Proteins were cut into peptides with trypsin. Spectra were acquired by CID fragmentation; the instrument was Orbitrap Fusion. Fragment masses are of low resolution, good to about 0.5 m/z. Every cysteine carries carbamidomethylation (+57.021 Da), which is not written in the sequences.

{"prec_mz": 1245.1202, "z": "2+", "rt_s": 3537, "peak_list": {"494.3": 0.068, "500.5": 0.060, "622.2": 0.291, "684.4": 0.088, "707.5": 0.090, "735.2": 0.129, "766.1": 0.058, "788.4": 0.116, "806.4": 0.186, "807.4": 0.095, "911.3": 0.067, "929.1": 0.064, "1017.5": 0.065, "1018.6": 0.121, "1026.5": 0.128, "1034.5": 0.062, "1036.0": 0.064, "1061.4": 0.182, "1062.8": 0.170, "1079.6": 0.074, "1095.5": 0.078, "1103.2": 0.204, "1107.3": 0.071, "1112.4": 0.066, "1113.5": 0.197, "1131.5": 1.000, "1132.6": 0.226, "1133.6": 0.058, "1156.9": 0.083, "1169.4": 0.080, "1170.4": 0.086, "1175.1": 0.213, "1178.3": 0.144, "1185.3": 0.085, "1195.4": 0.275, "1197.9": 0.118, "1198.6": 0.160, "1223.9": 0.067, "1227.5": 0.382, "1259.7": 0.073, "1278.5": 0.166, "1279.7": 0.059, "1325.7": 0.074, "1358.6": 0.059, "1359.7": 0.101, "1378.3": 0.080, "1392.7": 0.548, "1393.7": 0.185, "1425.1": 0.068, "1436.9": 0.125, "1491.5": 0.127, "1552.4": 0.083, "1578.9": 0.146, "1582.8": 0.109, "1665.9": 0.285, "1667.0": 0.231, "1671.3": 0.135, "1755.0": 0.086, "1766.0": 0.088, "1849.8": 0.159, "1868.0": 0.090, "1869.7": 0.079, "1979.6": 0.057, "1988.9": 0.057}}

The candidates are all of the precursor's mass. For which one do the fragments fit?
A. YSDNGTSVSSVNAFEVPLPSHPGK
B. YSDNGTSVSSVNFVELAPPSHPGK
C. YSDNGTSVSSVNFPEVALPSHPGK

Option C, YSDNGTSVSSVNFPEVALPSHPGK. Matched fragment ions of the b and y series: 12 for A, 12 for B and 16 for C.

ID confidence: 99%
Peak annotations: 622.2 is y6, 735.2 is y7, 788.4 is y8-H2O, 806.4 is y8, 807.4 is y8 iso1, 911.3 is b9, 1017.5 is y10-NH3, 1034.5 is y10, 1062.8 is y21++, 1079.6 is b11-H2O, 1113.5 is y11-H2O, 1131.5 is y11, 1132.6 is y11 iso1, 1278.5 is y12, 1279.7 is y12 iso1, 1358.6 is b13, 1392.7 is y13, 1393.7 is y13 iso1, 1578.9 is y15, 1665.9 is y16, 1667.0 is y16 iso1, 1849.8 is b18-H2O, 1868.0 is b18